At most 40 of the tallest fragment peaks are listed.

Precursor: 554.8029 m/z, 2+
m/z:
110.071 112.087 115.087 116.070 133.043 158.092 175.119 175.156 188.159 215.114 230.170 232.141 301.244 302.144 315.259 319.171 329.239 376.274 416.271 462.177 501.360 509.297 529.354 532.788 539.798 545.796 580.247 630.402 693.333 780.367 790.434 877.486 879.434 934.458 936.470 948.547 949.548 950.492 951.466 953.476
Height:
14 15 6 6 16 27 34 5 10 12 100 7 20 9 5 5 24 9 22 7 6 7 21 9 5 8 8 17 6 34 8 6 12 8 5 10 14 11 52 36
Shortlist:
#1 (+229.16)-VSITC(+57.02)SGR, probability 99%
Formula: C42[13C]4H82N13[15N]O15S
Theoretical neutral mass: 1107.5909 Da
Mass error: +0.3 ppm
Bonds covered: 7 of 7
Protein: Ig lamda chain variable region (A0A6B9SE81)
Species: Bos taurus
Measured neutral mass: 1107.591 Da
What each peak is:
m/z 175.119: y1
m/z 232.141: y2
m/z 319.171: y3
m/z 580.247: y5
m/z 693.333: y6
m/z 780.367: y7
m/z 329.239: b1
m/z 416.271: b2
m/z 529.354: b3
m/z 630.402: b4
m/z 790.434: b5
m/z 158.092: y1-NH3
m/z 215.114: y2-NH3
m/z 302.144: y3-NH3
m/z 462.177: y4-NH3
m/z 301.244: a1
m/z 501.360: a3
m/z 545.796: parent-H2O²⁺
m/z 112.087: immonium R-NH3
m/z 133.043: immonium C(cam)
m/z 230.170: whole tag

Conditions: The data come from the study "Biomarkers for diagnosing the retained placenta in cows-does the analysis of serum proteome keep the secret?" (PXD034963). The biological source of the sample is Bos taurus. Sample details: material: serum; time: 12-24 h after calving; mixed groups: retained placenta and physiologic puerperium samples plus pooled internal standard. The peptides come from proteins digested with trypsin. Mass spectrometer: Q Exactive.